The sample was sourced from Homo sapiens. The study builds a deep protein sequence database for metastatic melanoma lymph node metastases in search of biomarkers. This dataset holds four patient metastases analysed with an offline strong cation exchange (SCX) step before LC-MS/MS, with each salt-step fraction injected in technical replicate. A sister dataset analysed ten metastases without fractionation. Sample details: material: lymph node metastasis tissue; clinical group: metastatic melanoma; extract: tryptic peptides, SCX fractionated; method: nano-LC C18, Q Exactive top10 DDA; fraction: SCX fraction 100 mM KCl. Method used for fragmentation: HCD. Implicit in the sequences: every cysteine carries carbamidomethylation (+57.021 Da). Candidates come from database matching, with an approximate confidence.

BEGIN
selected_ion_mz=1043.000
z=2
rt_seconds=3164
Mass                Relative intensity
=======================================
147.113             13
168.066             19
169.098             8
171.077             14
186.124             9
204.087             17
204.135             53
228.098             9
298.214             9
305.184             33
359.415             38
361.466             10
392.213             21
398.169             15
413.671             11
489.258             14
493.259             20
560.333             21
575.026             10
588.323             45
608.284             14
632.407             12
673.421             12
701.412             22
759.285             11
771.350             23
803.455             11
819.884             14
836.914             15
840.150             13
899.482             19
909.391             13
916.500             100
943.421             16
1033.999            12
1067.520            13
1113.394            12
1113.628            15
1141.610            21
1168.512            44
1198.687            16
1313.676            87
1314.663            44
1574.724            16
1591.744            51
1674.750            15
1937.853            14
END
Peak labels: 147.113 is y1 | 204.135 is y2 | 305.184 is y3 | 392.213 is y4 | 493.259 is y5 | 608.284 is y6 | 771.350 is y7 | 1168.512 is y11 | 489.258 is b4 | 588.323 is b5 | 701.412 is b6 | 916.500 is b8 | 1141.610 is b10 | 1313.676 is b12 | 1591.744 is b14 | 186.124 is y2-H2O | 899.482 is b8-NH3 | 1574.724 is b14-NH3 | 560.333 is a5 | 1033.999 is prec-NH3++ | 398.169 is internal PQGD
Best hit: RFNAVLTNPQGDYDTSTGK isolated at M+1 (very likely, 90%)
Modified residues: none; Formula: C89H138N26O32; Share of listed intensity explained: 63%; Backbone bonds with an ion: 12 of 18; Source protein: Complement C1q subcomponent subunit C (C1QC, P02747); Protein positions: 139-157; Organism: Homo sapiens